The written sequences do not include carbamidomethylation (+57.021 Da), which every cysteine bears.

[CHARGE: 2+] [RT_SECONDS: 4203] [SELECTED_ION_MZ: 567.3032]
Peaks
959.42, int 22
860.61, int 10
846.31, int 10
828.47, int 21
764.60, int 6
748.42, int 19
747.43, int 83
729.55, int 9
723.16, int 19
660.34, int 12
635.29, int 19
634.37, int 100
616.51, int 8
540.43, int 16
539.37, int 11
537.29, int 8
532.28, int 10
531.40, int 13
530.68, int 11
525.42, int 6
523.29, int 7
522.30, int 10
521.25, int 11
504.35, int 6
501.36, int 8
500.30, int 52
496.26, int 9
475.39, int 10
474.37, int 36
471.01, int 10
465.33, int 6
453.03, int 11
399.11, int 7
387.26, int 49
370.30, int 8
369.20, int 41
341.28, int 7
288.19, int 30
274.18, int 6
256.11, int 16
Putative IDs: {"[Formyl]-SASLLCSVLR": "likely"}
Assignments:
- b3-H2O, 256.11
- b3, 274.18
- y2, 288.19
- b4-H2O or y3-H2O, 369.20
- y3 or b4, 387.26
- y8-H2O++, 465.33
- y4, 474.37
- y4 isotope, 475.39
- b5, 500.30
- b5 isotope, 501.36
- y5, 634.37
- y5 isotope, 635.29
- b6, 660.34
- y6, 747.43
- y6 isotope, 748.42
- b8-H2O, 828.47
- b8, 846.31
- y7, 860.61
- b9, 959.42

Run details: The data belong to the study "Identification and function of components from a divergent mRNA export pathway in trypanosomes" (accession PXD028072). The analysed material came from Trypanosoma cruzi Dm28c. Sample conditions: strain: Dm28c; genotype: wild type. Enzyme: trypsin. What were the spectra measured on? LTQ Orbitrap XL ETD. Fragment m/z values are accurate only to about 0.5.